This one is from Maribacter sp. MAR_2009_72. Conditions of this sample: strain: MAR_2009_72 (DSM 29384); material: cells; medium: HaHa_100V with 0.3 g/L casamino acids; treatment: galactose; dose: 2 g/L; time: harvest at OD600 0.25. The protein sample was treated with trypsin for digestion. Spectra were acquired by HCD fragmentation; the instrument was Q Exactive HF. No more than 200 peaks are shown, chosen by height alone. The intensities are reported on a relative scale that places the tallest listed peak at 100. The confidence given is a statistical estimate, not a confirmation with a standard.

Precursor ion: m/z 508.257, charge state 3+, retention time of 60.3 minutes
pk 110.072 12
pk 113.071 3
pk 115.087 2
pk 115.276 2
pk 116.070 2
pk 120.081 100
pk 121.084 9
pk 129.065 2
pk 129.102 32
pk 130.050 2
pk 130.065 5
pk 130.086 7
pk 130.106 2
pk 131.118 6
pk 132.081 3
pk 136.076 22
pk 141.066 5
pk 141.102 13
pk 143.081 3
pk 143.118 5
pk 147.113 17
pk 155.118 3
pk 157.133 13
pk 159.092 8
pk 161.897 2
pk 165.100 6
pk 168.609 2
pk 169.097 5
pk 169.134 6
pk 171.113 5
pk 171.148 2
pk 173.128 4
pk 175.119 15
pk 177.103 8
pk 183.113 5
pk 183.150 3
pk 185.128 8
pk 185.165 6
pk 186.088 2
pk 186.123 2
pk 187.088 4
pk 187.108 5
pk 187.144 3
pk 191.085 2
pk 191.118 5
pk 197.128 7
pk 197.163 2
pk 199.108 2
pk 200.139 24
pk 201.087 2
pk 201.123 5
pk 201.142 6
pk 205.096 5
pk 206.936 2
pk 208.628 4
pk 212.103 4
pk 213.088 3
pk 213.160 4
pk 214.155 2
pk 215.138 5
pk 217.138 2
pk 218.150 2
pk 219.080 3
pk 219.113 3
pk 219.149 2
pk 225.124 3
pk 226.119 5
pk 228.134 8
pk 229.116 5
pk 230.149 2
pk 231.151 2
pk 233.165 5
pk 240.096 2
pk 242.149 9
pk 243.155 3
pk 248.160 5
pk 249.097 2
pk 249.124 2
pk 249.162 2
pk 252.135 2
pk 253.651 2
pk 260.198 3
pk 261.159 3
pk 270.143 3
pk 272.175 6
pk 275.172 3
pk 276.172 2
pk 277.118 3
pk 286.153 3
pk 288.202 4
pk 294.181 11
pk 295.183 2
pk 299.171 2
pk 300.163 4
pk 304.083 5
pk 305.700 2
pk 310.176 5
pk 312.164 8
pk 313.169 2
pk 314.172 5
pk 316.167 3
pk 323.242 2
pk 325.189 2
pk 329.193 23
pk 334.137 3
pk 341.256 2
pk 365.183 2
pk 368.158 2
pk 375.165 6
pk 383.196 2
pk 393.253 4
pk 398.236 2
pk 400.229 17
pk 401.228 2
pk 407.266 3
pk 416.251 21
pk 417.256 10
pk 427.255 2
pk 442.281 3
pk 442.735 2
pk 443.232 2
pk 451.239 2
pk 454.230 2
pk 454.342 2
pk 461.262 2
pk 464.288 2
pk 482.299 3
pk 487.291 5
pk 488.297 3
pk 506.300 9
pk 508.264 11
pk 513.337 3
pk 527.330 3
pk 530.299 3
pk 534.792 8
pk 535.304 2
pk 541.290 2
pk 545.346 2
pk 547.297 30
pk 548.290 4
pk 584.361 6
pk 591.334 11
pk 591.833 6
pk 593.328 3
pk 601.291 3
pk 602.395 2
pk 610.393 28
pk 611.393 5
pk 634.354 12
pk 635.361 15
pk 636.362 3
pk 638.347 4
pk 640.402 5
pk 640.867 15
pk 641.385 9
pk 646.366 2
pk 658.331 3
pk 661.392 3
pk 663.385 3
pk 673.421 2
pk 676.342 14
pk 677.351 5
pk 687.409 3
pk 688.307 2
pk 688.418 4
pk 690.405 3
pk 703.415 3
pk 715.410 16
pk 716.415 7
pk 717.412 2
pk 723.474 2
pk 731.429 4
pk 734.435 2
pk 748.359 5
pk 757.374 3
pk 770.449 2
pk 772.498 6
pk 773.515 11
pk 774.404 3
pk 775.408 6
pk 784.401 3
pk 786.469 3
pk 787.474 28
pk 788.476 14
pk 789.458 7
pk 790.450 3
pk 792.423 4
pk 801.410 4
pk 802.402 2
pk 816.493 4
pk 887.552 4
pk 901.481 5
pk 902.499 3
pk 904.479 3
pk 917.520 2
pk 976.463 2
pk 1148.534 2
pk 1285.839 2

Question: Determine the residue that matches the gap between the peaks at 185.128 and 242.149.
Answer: A difference of 57.021 is observed; it matches glycine (G), residue mass 57.021.

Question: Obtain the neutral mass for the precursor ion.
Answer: Multiplying (m/z − 1.00728) by 3 gives a neutral mass of 1521.749 Da.

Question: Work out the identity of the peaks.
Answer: 175.119 y1, 329.193 y3, 165.100 y3++, 400.229 y4, 547.297 y5, 676.342 y6, 775.408 y7, 185.128 b2, 242.149 b3, 976.463 b9, 312.164 y3-NH3, 658.331 y6-H2O, 157.133 a2, 214.155 a3, 226.119 internal APG, 316.167 internal FAP, 334.137 internal GFE, 120.081 F immonium, 121.084 F immonium M+1, 243.155 b3 M+1, 313.169 y3-NH3 M+1, 677.351 y6 M+1

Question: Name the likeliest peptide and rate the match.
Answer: LAGFETEVEFAPGR
Posterior probability: 99%
Probable co-eluting peptide: LAEIPNYLPPVVAK, 3+, precursor 508.63. Ions: 147.113 y1, 218.150 y2, 314.172 b3, 427.255 b4, 513.337 y5, 610.393 y6, 638.347 b6, 723.474 y7, 801.410 b7